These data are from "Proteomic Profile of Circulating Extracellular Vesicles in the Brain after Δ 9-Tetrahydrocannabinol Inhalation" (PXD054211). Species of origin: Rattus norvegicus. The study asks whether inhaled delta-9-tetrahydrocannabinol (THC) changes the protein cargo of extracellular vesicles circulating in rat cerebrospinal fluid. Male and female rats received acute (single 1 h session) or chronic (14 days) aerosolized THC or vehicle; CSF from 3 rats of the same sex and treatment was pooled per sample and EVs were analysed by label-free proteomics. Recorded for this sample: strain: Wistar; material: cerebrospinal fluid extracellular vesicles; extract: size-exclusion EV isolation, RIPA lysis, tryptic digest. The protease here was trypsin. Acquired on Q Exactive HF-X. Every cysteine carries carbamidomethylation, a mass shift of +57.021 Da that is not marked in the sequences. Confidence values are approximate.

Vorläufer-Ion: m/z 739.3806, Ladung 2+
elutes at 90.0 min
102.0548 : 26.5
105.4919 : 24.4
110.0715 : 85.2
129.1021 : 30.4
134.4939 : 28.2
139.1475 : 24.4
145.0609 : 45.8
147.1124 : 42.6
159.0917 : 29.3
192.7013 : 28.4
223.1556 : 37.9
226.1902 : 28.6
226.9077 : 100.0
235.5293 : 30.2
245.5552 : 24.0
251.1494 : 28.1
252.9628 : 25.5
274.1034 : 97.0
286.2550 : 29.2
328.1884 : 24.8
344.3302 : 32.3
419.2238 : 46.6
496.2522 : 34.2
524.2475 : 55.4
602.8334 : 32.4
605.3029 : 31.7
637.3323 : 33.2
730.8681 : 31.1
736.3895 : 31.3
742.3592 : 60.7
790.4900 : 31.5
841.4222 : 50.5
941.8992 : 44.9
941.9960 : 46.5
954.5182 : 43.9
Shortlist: {"SGELHLVHWNSAK": "99%"}
Modifications: none
Chemical formula: C66H100N20O19
Error: -0.5 ppm
Source protein: Carbonic anhydrase 1 (Ca1, B0BNN3)
Neutral mass: 1476.747 Da
Matched peaks: 102.0548 is imm E; 110.0715 is imm H; 129.1021 is y1-H2O; 145.0609 is b2; 147.1124 is y1; 159.0917 is imm W; 223.1556 is internal LH-CO; 251.1494 is internal LH; 274.1034 is b3; 419.2238 is y4; 496.2522 is a5; 524.2475 is b5; 602.8334 is y10²⁺; 605.3029 is y5; 637.3323 is b6; 730.8681 is p-NH3²⁺; 736.3895 is b7; 742.3592 is y6; 841.4222 is y7; 954.5182 is y8